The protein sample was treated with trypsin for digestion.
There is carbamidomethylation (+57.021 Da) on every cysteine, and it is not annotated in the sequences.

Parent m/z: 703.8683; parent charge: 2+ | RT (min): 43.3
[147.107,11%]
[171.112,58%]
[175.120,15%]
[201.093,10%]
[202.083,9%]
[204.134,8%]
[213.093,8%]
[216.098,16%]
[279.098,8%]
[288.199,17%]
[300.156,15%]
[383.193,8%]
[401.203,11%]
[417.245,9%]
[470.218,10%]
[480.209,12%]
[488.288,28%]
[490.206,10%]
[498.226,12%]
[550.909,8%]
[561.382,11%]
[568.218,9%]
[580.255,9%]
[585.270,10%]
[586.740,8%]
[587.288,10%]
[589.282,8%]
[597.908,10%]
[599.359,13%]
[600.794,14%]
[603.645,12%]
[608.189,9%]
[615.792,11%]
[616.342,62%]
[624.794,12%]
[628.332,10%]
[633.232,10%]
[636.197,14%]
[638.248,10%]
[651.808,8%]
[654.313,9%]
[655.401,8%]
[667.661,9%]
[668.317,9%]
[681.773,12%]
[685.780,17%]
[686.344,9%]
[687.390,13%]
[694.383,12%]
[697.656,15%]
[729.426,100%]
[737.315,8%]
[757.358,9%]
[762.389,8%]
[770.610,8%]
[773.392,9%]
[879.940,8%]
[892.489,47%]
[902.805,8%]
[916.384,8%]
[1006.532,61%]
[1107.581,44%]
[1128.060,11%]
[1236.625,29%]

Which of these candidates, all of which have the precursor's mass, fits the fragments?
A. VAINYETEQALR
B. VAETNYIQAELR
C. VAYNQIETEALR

The answer is VAETNYIQAELR, option B. The counts of b and y ions that match are 5 for A, 13 for B and 5 for C.

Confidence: secure
Matched peaks:
  729.426 y6
  616.342 y5
  1006.532 y8
  171.112 b2
  892.489 y7
  1107.581 y9
  1236.625 y10
  488.288 y4
  288.199 y2
  216.098 int(TN)
  300.156 b3
  175.120 y1
  401.203 b4
  417.245 y3
  383.193 b4-H2O